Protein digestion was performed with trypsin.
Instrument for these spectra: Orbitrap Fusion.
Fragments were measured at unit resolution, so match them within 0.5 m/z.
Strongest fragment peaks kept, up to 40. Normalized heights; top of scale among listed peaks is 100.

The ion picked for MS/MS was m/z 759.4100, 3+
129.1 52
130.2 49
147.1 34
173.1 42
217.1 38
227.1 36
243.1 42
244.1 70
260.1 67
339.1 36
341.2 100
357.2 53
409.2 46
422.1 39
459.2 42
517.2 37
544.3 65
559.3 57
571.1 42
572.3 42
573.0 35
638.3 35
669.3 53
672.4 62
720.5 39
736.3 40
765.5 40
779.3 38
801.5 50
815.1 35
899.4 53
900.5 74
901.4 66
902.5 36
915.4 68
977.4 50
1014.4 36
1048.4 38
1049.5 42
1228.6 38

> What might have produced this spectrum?
#1 ASIHYFSLEAEIDKLVAEIK	99%

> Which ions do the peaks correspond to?
147.1 is y1, 260.1 is y2, 559.3 is y5, 672.4 is y6, 915.4 is y8, 1228.6 is y11, 779.3 is y14 2+, 669.3 is y17 3+, 409.2 is b4, 1048.4 is b9, 244.1 is a3